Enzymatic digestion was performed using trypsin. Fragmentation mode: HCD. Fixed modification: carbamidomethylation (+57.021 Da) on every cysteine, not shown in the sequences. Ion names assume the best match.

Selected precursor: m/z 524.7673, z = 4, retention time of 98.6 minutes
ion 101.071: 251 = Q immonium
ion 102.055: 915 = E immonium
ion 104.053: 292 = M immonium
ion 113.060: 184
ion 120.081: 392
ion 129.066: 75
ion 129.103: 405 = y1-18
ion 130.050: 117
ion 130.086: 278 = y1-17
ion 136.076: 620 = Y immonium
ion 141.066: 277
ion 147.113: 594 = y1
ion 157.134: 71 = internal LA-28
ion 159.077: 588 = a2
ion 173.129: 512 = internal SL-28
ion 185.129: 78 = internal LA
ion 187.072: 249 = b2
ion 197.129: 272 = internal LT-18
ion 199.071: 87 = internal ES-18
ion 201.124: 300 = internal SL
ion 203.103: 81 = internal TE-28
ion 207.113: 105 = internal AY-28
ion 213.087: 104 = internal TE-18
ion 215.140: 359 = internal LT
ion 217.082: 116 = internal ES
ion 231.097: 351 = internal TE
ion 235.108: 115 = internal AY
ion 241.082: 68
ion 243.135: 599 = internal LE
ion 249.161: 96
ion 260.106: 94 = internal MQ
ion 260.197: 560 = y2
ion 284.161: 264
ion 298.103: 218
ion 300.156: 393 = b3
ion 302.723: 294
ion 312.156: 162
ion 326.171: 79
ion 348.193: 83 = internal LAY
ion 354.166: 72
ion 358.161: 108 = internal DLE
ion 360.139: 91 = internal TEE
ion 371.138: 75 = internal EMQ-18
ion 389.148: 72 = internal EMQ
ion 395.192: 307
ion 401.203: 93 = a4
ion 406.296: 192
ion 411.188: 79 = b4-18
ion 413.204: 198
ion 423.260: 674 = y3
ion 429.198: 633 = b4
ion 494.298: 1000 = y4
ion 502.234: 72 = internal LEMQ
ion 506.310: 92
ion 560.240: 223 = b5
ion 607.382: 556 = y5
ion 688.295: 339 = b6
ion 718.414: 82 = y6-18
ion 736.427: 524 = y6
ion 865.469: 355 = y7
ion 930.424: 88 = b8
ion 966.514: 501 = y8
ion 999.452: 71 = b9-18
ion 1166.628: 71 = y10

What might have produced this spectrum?
* ADLEMQIESLTEELAYLK, 99%

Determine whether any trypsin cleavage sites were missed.
No missed sites.

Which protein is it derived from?
Keratin, type I cytoskeletal 10 (KRT10, P13645), residues 267 to 284.